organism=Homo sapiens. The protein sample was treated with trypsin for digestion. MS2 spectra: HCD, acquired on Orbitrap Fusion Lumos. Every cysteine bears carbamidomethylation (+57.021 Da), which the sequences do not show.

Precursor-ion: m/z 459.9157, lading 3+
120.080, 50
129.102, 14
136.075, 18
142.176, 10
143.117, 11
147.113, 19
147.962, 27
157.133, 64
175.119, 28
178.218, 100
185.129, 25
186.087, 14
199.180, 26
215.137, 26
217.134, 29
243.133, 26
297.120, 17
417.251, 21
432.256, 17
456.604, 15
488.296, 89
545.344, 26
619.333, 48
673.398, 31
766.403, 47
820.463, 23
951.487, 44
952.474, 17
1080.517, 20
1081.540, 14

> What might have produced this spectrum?
1. ALIEGQFMAK[GG]R (prob. 0.99)

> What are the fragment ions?
imm. F 120.080
a2+ 157.133
y1+ 175.119
b2+ 185.129
int. GQ 186.087
int. IE-CO 215.137
int. IE 243.133
y2+ 417.251
y3+ 488.296
y4+ 619.333
y5+ 766.403
y7+ 951.487
y8+ 1080.517